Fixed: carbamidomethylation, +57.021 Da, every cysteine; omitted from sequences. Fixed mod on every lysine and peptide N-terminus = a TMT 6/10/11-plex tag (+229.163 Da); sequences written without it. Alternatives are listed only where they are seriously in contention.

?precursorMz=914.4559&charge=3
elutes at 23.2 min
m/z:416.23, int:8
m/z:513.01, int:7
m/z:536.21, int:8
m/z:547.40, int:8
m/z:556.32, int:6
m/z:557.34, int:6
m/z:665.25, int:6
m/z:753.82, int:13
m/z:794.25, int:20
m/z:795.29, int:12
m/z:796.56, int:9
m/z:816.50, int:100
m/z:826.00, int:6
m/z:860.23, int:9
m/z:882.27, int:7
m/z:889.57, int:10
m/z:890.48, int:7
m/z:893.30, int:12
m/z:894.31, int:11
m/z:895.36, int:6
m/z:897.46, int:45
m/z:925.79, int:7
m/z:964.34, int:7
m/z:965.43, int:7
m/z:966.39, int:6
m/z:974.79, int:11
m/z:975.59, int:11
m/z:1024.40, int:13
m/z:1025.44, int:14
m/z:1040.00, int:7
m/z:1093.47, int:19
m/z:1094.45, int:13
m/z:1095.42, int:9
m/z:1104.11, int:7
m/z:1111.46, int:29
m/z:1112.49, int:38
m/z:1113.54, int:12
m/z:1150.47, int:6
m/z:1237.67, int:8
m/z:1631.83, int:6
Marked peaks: 536.21 y2; 665.25 y3; 753.82 b12(2+); 794.25 y4; 795.29 y4 iso1; 796.56 b13(2+); 889.57 b15(2+); 893.30 y5 or b6-H2O; 964.34 y6; 965.43 b17-H2O(2+); 974.79 b17(2+); 1024.40 b7; 1093.47 b8-H2O; 1111.46 b8
Candidate: EQSHAEISPPAESGQAVEECK (90%)
Calculated monoisotopic mass: 2740.3380 Da | Precursor error: +2.9 ppm | Explained intensity: 32% | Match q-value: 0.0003 | Protein: A-kinase anchor protein 12 (AKAP12, Q02952) | Location: 246-266 | Observed mass: 2740.346 Da

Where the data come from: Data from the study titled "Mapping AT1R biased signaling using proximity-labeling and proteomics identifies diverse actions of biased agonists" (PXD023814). Sample from Homo sapiens. Experimental condition: material: cells (streptavidin-enriched proximity-labeled proteins); genotype: doxycycline-inducible AT1R-APEX overexpression; extract: biotin-streptavidin enrichment; method: TMT multiplexed labeling, Orbitrap. Digestion protease: trypsin. Fragmentation used: CID. MS2 resolution: low (0.5 m/z tolerance).